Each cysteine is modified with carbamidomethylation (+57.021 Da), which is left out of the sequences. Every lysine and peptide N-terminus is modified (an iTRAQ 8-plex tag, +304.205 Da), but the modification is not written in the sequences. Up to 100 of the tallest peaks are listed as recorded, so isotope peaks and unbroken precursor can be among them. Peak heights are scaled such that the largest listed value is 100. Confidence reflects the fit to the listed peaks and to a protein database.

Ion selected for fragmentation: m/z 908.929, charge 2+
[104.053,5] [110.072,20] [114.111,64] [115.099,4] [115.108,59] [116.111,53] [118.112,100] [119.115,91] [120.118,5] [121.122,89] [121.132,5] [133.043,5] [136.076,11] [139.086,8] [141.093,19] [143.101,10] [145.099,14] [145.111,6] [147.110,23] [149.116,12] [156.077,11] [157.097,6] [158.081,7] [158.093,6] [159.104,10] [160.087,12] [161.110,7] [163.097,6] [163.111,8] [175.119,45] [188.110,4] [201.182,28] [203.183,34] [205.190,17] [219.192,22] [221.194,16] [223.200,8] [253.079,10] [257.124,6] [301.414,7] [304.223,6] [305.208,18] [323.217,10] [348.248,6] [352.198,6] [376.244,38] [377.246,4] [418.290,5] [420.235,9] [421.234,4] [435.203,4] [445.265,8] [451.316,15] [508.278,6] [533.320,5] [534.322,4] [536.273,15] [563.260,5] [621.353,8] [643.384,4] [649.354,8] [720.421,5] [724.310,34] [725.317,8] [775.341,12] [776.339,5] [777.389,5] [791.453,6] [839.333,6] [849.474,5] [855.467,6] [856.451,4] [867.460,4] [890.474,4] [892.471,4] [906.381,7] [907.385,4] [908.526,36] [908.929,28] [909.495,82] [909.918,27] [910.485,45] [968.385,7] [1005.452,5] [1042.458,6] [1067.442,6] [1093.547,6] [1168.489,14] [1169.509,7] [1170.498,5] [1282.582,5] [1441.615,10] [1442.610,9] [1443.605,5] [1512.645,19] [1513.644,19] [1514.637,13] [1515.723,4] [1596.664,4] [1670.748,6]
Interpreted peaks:
104.053	immonium M
114.111	tag reporter
115.108	tag reporter
116.111	tag reporter
118.112	tag reporter
119.115	tag reporter
120.118	tag reporter
121.122	tag reporter
133.043	immonium C(cam)
158.093	y1-NH3
175.119	y1
348.248	a1
376.244	b1
377.246	b1 isotope
435.203	y3
508.278	a2
536.273	b2
649.354	b3
724.310	y6
725.317	y6 isotope
839.333	y7
849.474	b5
908.929	precursor²⁺
968.385	y8
1067.442	y9
1093.547	b7
1168.489	y10
1441.615	y12
1442.610	y12 isotope
1443.605	y12 2nd isotope
Putative peptide: ACITVEDASMMER
Probability: 0.99
Intensity explained: 48%
Cleavages seen: 9 of 12
Protein: Carboxypeptidase Q (C7M84_003983, A0A3R7MAF5)
Residues: 261-273
Protein's organism: Penaeus vannamei
Observed mass: 1815.843 Da
Peptide ends: one end was not made by the enzyme

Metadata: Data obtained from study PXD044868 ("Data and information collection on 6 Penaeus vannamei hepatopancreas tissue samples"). Sampled organism(s): Penaeus vannamei. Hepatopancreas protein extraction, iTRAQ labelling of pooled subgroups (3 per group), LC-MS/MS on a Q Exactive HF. Digestion was done with trypsin. The spectra were recorded on Q Exactive HF.